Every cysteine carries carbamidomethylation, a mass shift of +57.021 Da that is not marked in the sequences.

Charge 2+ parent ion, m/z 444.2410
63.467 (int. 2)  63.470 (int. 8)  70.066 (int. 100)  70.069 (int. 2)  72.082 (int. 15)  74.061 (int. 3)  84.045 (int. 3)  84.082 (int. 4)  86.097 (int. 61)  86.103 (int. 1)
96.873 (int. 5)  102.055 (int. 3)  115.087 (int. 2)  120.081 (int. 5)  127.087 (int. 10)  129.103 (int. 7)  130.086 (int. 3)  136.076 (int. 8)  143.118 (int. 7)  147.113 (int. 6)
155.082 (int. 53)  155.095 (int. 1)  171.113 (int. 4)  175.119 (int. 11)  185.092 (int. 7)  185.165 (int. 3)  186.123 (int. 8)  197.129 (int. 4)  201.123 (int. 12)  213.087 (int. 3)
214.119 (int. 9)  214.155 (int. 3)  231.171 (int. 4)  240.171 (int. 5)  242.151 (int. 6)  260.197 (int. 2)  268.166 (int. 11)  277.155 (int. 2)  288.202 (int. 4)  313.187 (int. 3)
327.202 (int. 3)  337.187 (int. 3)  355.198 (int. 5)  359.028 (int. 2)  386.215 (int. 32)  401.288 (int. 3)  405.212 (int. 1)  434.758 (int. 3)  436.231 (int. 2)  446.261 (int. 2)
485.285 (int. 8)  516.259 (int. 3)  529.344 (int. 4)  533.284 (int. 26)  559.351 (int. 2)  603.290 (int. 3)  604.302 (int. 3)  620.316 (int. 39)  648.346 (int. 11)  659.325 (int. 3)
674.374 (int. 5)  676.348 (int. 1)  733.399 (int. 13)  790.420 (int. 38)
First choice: PGISPNFR
Estimated probability: 0.99
Alternatives: none close
Modified residues: none
Calculated monoisotopic mass: 886.4661 Da
Precursor mass error: +1.5 ppm
Intensity explained: 67%
Bond coverage: 6 of 7
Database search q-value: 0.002
Order not shown by the fragments: N6-F7
Assignments: y1 = 175.119, y3 = 436.231, y4 = 533.284, y5 = 620.316, y6 = 733.399, y7 = 790.420, b2 = 155.082, b3 = 268.166, b4 = 355.198, y4-NH3 = 516.259, y5-NH3 = 603.290, b4-H2O = 337.187, a2 = 127.087, a3 = 240.171, a4 = 327.202, int(GI-CO) = 143.118, int(GI) = 171.113, int(SP) = 185.092, int(IS) = 201.123, immonium P = 70.066, immonium L/I = 86.097, immonium F = 120.081

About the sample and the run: Sample conditions: organism: Synechococcus; treatment: cyanophage infection. The proteins were cleaved with trypsin. The measurements used Q Exactive as the mass spectrometer and HCD for fragmentation.